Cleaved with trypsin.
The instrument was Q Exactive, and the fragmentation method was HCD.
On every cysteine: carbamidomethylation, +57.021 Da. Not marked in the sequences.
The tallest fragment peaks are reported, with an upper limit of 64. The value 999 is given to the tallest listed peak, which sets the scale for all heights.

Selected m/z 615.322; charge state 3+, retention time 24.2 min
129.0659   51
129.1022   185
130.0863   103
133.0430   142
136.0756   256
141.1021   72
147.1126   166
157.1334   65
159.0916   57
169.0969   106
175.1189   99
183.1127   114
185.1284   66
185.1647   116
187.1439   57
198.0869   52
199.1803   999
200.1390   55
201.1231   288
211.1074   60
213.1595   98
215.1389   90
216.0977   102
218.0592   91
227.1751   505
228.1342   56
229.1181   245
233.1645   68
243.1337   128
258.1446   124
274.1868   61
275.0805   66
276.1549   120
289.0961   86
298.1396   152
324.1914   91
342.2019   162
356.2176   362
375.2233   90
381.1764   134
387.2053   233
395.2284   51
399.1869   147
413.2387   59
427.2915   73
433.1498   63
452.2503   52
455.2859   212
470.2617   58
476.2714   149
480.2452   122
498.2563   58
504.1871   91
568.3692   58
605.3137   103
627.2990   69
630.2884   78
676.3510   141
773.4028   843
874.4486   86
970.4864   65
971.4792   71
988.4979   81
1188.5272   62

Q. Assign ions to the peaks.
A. 147.1126 -> y1, 276.1549 -> y2, 375.2233 -> y3, 476.2714 -> y4, 605.3137 -> y5, 676.3510 -> y6, 773.4028 -> y7, 387.2053 -> y7++, 874.4486 -> y8, 988.4979 -> y9, 227.1751 -> b2, 356.2176 -> b3, 455.2859 -> b4, 568.3692 -> b5, 129.1022 -> y1-H2O, 130.0863 -> y1-NH3, 258.1446 -> y2-H2O, 1188.5272 -> y11-NH3, 199.1803 -> a2, 427.2915 -> a4, 129.0659 -> internal AG, 141.1021 -> internal PA-CO, 157.1334 -> internal IA-CO, 169.0969 -> internal PA, 183.1127 -> internal TV-H2O, 185.1284 -> internal IA, 185.1647 -> internal VI-CO, 198.0869 -> internal NT-H2O, 201.1231 -> internal TV, 211.1074 -> internal EV-H2O, 213.1595 -> internal VI, 215.1389 -> internal IE-CO, 216.0977 -> internal NT, 218.0592 -> internal GC, 229.1181 -> internal EV, 243.1337 -> internal IE, 275.0805 -> internal CN, 289.0961 -> internal AGC, 298.1396 -> internal PAE, 324.1914 -> internal IEV-H2O, 342.2019 -> internal IEV, 399.1869 -> internal TPAE, 413.2387 -> internal EVIA, 433.1498 -> internal GCNT, 498.2563 -> internal PAETV, 627.2990 -> internal PAETVE, 133.0430 -> imm. C(cam)

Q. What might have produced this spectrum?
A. LIEVIAGCNTPAETVEK - high, 99%

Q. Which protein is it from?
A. 3-hydroxybutyryl-CoA dehydrogenase (C4N27_04535, A0AAX1QLY1, Faecalibacterium prausnitzii), residues 146 to 162 (other genes whose proteins hold it: 16).

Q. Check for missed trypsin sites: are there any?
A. Missed cleavages: none.

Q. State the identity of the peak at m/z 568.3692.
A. m/z 568.3692 is labelled b5, which refers to the first 5 residues (LIEVI), charge 1+.

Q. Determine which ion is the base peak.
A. What appears at m/z 199.1803 is a2, namely the first 2 residues (LI), charge 1+, minus CO.